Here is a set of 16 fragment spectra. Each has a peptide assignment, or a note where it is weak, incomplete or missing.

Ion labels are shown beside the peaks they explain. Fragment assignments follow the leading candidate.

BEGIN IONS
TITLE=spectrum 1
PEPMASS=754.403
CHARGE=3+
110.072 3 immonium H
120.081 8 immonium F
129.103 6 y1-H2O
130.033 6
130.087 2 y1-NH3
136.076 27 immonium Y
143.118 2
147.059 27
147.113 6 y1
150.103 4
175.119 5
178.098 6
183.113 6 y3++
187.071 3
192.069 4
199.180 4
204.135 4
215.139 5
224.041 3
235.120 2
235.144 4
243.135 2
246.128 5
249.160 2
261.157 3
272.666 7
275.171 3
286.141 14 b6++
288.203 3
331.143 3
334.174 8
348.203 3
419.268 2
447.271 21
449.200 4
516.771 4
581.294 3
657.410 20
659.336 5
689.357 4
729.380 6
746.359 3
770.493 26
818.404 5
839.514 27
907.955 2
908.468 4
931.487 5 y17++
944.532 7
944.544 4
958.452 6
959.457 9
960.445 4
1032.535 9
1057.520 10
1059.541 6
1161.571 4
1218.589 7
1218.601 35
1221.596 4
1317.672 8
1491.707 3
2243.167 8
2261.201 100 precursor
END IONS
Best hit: KAAENGVLYGTPTKHEVTFAK, probability 60%; or none of these, probability 40%
Observed mass: 2260.187 Da

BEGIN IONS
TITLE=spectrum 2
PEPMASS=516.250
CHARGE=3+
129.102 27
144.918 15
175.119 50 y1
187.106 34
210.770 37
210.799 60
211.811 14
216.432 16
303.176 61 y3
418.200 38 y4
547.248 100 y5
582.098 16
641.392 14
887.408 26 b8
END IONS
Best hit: IQDKESDAIEDGAR, probability 90%
Mods: none
Protein: Uncharacterized protein YwjG (ywjG, P06629)
Observed mass: 1545.728 Da

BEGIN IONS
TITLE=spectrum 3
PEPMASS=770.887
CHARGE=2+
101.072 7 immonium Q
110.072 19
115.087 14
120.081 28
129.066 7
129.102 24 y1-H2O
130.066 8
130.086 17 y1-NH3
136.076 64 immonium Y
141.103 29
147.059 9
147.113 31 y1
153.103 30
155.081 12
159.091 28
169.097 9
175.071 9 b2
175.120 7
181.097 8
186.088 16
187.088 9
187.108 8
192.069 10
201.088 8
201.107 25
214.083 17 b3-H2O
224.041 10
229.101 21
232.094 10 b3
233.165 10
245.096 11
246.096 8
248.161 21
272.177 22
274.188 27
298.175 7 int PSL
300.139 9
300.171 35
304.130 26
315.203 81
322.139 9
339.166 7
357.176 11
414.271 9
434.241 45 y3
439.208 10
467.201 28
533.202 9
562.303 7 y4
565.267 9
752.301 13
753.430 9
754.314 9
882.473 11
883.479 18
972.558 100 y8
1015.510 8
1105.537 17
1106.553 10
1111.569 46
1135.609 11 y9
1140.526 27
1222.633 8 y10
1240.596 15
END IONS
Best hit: SSGSSYPSLLQC[+71.0371]LK, probability 90%
Protein: Trypsin (P00761)
Observed mass: 1539.759 Da

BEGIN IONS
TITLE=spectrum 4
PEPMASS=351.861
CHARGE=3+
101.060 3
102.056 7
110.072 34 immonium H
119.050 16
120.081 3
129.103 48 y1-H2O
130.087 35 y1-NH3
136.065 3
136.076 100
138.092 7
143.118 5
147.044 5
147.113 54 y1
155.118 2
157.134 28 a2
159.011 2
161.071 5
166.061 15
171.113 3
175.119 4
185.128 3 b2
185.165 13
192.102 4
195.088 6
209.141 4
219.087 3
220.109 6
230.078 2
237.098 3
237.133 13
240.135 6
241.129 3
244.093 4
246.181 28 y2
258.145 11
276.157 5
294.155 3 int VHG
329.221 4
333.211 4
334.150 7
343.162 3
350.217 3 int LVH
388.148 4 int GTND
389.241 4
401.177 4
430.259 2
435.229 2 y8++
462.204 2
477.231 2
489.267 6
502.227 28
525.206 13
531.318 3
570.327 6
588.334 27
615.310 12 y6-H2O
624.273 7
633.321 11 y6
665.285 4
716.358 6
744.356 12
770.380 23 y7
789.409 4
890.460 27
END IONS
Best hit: ALVHGTNDVK, probability 99%
Mods: none
Protein: Molybdopterin-synthase adenylyltransferase (moeB, O31702)
Observed mass: 1052.561 Da

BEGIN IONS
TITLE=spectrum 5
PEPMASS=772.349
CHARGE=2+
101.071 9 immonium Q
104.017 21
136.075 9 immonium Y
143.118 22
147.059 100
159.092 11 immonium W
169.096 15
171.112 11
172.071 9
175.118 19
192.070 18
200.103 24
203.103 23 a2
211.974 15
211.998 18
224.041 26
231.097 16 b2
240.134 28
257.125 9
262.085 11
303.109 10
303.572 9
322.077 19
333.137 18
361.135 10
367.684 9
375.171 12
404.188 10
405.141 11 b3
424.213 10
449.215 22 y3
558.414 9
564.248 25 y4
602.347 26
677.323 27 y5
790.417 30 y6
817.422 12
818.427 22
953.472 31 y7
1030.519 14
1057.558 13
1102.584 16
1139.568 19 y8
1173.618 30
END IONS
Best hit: TEC[+71.0371]WYIIDC[+71.0371]QK, probability 90%
Protein: Mannose-6-phosphate isomerase ManA (manA, O31646)
Observed mass: 1542.683 Da

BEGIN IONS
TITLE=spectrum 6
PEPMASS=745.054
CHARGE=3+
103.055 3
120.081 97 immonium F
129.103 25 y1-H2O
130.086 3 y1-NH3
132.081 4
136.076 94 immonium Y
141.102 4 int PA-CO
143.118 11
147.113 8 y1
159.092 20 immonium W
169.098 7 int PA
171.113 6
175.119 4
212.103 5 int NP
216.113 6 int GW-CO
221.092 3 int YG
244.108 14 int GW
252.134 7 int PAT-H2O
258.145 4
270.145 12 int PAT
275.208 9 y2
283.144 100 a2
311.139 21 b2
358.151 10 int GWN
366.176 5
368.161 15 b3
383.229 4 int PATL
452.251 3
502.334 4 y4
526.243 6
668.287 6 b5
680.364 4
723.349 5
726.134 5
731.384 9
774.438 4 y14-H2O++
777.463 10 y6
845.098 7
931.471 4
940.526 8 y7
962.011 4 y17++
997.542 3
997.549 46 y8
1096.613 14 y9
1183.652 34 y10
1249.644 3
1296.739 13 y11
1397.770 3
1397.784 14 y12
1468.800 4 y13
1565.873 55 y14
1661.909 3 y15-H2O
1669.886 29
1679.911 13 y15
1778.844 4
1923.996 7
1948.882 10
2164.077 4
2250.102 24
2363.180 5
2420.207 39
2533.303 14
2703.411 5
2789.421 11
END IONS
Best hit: FYGWNPATLSVGYFQNIKK, probability 99%
Mods: none
Protein: Octanoyltransferase LipM (lipM, P54511)
Observed mass: 2232.140 Da

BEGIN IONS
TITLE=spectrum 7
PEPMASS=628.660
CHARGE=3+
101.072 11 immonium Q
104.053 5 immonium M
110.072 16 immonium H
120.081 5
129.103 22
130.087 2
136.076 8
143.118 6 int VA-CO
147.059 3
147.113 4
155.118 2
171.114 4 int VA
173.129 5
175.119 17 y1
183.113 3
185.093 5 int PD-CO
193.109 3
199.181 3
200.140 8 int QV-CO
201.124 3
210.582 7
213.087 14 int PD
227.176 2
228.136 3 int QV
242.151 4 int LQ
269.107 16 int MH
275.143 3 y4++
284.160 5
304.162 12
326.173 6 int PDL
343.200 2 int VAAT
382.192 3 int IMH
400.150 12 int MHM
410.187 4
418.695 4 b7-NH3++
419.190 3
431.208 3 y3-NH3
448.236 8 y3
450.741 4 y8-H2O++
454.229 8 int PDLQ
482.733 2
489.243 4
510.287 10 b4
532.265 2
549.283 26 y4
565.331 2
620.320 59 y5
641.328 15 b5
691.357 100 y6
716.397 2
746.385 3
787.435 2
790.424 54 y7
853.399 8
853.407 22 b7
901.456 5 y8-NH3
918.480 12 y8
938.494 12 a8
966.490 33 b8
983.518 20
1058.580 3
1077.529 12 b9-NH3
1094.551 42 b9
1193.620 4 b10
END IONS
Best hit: KIMHMPDLQVAATC[+71.0371]VR, probability 90%
Protein: Aspartate-semialdehyde dehydrogenase (asd, Q04797)
Observed mass: 1882.958 Da

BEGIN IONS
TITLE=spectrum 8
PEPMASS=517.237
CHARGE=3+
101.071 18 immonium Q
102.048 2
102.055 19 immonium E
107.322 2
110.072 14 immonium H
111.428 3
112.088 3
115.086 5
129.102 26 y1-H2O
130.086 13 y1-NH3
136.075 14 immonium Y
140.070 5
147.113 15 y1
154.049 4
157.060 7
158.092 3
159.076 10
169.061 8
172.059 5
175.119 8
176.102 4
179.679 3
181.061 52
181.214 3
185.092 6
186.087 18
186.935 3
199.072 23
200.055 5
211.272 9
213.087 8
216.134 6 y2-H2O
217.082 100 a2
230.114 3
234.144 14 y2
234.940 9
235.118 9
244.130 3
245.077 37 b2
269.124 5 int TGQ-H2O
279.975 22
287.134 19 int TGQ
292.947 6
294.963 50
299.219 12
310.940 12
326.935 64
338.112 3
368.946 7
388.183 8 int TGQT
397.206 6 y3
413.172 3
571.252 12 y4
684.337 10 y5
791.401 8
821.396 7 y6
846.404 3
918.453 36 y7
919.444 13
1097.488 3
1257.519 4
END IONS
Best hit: DETGQTPHLC[+71.0371]YSK, probability 90%
Protein: Uncharacterized protein YjcN (yjcN, O31636)
Observed mass: 1548.689 Da

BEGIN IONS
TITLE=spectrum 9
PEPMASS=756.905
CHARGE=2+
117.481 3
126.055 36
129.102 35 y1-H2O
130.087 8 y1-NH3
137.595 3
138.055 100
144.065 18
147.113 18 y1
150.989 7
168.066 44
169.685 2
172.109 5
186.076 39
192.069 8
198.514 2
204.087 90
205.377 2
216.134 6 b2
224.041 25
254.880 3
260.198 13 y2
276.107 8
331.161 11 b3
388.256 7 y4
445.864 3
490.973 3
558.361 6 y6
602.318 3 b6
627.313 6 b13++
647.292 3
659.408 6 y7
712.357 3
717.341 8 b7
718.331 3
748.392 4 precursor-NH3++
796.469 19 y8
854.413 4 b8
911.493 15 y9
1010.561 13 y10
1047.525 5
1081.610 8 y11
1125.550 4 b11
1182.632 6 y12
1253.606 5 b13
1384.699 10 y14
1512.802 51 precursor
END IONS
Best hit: KSDTAVDHTGLGAIK, probability 50%; or KSDTAVDHTGIGAIK, probability 50%
Observed mass: 1511.795 Da

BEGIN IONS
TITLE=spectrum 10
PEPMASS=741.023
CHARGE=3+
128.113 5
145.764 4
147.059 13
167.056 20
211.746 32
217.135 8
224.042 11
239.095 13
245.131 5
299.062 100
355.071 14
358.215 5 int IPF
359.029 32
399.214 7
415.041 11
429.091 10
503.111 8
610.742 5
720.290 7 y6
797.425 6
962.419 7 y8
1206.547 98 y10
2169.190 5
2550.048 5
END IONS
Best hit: QVVSAATAC[+71.0371]IPFLENDDSNR, probability 60%; or none of these, probability 40%
Observed mass: 2220.047 Da

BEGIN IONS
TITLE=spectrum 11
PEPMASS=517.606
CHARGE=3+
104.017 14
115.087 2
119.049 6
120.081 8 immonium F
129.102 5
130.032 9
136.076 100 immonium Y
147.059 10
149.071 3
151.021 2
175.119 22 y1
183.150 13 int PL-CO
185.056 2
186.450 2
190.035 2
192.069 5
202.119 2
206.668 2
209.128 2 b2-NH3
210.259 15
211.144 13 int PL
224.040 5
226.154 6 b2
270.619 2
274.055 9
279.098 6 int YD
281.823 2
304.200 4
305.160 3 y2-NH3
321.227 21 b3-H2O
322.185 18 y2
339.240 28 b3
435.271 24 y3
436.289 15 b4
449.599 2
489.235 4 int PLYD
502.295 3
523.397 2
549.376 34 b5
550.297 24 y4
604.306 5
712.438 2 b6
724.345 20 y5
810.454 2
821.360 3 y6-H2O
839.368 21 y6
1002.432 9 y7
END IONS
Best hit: KPLPLYDC[+71.0371]DLFR, probability 90%
Protein: Surfactin synthase subunit 1 (srfAA, P27206)
Observed mass: 1549.796 Da

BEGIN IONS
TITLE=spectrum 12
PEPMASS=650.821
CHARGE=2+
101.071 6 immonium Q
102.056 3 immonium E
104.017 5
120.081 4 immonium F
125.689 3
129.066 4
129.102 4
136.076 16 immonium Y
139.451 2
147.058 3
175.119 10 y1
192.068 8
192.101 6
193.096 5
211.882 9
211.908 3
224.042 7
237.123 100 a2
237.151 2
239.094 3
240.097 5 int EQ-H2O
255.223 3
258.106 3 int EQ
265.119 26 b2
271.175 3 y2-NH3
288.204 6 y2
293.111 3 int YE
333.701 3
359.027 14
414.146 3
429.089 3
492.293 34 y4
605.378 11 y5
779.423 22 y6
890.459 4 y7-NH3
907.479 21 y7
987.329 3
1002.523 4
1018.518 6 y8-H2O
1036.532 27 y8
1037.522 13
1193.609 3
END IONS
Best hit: TYEQC[+71.0371]IGFLR, probability 90%
Protein: Uncharacterized protein YdcI (ydcI, O31489)
Observed mass: 1299.627 Da

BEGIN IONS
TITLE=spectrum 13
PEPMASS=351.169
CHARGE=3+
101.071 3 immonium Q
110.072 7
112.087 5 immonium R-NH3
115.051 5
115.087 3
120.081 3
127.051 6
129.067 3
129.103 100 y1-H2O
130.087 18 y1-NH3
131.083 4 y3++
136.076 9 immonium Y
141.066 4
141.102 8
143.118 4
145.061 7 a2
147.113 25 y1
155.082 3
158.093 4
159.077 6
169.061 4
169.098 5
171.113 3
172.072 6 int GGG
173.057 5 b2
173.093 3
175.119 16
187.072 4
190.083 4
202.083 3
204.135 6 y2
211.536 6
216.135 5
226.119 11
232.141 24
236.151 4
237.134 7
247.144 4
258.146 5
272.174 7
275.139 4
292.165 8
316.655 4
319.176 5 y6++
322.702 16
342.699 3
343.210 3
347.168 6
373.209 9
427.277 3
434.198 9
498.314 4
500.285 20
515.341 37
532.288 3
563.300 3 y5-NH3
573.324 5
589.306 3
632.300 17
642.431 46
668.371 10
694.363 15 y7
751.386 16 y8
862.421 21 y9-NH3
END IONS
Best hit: DGQGGGYRGGK, probability 99%
Mods: none
Protein: DEAD-box ATP-dependent RNA helicase CshA (cshA, P96614)
Observed mass: 1050.485 Da

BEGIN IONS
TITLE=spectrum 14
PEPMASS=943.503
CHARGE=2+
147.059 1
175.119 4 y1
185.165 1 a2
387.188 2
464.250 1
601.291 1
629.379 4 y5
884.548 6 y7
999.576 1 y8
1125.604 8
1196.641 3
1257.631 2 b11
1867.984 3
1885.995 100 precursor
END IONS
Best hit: VIC[+71.0371]NASVEDRVPPFLR, probability 90%
Protein: Ribonuclease PH (rph, P28619)
Observed mass: 1884.991 Da

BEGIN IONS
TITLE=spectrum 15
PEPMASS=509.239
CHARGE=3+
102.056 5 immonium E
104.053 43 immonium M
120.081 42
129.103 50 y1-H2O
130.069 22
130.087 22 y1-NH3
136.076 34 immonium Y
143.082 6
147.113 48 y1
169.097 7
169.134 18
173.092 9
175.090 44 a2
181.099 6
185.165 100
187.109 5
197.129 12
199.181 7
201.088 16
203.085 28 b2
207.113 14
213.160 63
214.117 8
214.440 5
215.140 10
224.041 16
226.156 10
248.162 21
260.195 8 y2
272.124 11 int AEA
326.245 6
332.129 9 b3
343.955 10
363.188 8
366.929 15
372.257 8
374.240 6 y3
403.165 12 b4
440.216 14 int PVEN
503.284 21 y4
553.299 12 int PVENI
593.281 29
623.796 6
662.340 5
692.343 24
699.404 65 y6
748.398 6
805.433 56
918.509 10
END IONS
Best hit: MAEAYNM(ox)PVENIK, probability 99%
Mods: oxidation on M7
Protein: Trigger factor (tig, P80698)
Observed mass: 1524.695 Da

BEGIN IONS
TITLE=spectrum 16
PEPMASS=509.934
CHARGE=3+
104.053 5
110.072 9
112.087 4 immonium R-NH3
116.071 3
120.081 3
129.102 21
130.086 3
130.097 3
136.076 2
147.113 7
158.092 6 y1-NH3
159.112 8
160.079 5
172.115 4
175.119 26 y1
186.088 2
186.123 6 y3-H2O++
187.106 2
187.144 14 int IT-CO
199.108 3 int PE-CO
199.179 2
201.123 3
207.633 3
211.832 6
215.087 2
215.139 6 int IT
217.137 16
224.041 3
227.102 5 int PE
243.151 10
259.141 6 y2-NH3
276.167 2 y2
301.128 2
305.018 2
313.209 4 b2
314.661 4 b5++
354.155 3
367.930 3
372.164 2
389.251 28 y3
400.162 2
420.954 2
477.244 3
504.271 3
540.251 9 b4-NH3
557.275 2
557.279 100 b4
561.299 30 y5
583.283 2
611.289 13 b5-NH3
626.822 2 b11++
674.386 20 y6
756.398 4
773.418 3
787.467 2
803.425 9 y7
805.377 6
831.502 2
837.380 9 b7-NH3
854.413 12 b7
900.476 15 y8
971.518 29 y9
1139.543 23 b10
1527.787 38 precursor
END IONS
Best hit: RREDAPEIGDITR, probability 99%
Mods: none
Protein: Uncharacterized oxidoreductase YurR (yurR, O32159)
Observed mass: 1526.780 Da

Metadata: The sample material stems from Bacillus subtilis subsp. subtilis str. 168. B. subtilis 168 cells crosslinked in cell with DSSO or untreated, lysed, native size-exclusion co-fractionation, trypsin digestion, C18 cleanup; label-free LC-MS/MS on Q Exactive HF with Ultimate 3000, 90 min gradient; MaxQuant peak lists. Proteins were proteolysed with trypsin.